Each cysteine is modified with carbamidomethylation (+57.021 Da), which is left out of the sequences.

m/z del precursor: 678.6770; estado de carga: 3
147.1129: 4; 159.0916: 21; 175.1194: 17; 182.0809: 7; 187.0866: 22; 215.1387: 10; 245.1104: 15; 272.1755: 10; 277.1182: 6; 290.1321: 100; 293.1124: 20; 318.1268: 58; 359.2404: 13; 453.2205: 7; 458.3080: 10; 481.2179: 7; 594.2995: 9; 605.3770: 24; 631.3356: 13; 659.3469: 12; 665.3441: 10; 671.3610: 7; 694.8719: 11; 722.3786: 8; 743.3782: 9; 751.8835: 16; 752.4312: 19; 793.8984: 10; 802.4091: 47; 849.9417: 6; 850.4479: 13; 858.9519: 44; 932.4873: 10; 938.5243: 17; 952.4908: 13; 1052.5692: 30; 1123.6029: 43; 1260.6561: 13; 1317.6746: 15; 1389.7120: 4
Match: MWITNAGHANWFFVLAR (99%)
Modified residues: none; Elemental formula: C97H136N26O21S; Intensity explained: 72%; Cleavages seen: 13 of 16; Protein match: Medium-chain specific acyl-CoA dehydrogenase, mitochondrial (acdh-7, Q22781); Position in protein: 177-193; Species: Caenorhabditis elegans
Ions assigned: 159.0916 imm. W | 175.1194 y1 | 215.1387 internal-IT | 290.1321 a2 | 318.1268 b2 | 359.2404 y3 | 458.3080 y4 | 605.3770 y5 | 659.3469 y11 2+ | 694.8719 y12 2+ | 743.3782 y13-NH3 2+ | 751.8835 y13 2+ | 793.8984 y14-NH3 2+ | 802.4091 y14 2+ | 849.9417 y15-H2O 2+ | 858.9519 y15 2+ | 938.5243 y7 | 1052.5692 y8 | 1123.6029 y9 | 1260.6561 y10 | 1317.6746 y11

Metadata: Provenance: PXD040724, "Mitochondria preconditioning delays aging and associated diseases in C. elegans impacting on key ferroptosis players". organism=Caenorhabditis elegans. Experimental condition: material: whole worms; extract: tryptic digest of worm lysate. The peptides come from proteins digested with trypsin. Data were collected on Q Exactive.